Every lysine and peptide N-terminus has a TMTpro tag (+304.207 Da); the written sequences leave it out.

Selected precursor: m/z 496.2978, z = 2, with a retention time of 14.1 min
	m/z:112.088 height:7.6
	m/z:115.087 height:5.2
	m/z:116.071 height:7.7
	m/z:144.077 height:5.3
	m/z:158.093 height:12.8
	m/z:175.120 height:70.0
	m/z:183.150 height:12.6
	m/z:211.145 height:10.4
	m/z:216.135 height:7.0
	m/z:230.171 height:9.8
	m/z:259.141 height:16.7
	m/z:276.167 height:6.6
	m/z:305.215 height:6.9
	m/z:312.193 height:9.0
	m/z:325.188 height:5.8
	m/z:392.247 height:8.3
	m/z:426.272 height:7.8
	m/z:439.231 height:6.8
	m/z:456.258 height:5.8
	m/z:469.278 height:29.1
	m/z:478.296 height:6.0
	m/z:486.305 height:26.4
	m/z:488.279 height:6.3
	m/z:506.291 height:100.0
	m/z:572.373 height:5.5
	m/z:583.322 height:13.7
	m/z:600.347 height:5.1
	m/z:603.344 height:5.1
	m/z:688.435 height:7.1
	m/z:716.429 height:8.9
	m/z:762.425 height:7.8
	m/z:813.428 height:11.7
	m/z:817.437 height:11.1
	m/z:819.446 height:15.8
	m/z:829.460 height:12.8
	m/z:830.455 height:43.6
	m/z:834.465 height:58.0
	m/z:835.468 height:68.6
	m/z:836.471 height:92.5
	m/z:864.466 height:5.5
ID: SGGPITR
Match probability: 0.98
Alternatives: none close
Theoretical neutral mass: 990.5783 Da
Backbone bonds with an ion: 5 of 6
Source protein: PR domain zinc finger protein 2 (Prdm2, A2A7B5)
Residues: 1636-1642
Species: Mus musculus
Peak assignments:
	m/z:112.088 height:7.6 id:imm R-NH3
	m/z:115.087 height:5.2 id:?
	m/z:116.071 height:7.7 id:?
	m/z:144.077 height:5.3 id:?
	m/z:158.093 height:12.8 id:y1-NH3
	m/z:175.120 height:70.0 id:y1
	m/z:183.150 height:12.6 id:int(PI-CO)
	m/z:211.145 height:10.4 id:int(PI)
	m/z:216.135 height:7.0 id:?
	m/z:230.171 height:9.8 id:?
	m/z:259.141 height:16.7 id:y2-NH3
	m/z:276.167 height:6.6 id:y2
	m/z:305.215 height:6.9 id:tag ion
	m/z:312.193 height:9.0 id:int(PIT)
	m/z:325.188 height:5.8 id:int(GGPI)
	m/z:392.247 height:8.3 id:b1
	m/z:426.272 height:7.8 id:?
	m/z:439.231 height:6.8 id:?
	m/z:456.258 height:5.8 id:?
	m/z:469.278 height:29.1 id:y4-NH3
	m/z:478.296 height:6.0 id:a3
	m/z:486.305 height:26.4 id:y4
	m/z:488.279 height:6.3 id:b3-H2O
	m/z:506.291 height:100.0 id:b3
	m/z:572.373 height:5.5 id:?
	m/z:583.322 height:13.7 id:y6-NH3
	m/z:600.347 height:5.1 id:y6
	m/z:603.344 height:5.1 id:b4
	m/z:688.435 height:7.1 id:a5
	m/z:716.429 height:8.9 id:b5
	m/z:762.425 height:7.8 id:?
	m/z:813.428 height:11.7 id:?
	m/z:817.437 height:11.1 id:?
	m/z:819.446 height:15.8 id:?
	m/z:829.460 height:12.8 id:?
	m/z:830.455 height:43.6 id:?
	m/z:834.465 height:58.0 id:?
	m/z:835.468 height:68.6 id:?
	m/z:836.471 height:92.5 id:?
	m/z:864.466 height:5.5 id:?

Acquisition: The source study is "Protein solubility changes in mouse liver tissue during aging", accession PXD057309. Source organism: Mus musculus. Liver fractions run on short gels, in-gel trypsin digestion, TMT 18-plex labelling, pooled, basic pH reverse-phase offline fractionation, nano C18 acidic LC-MS/MS (90 min) in data-dependent HCD mode. Digested with trypsin. Note that the data were acquired on Orbitrap Exploris 480 with HCD fragmentation.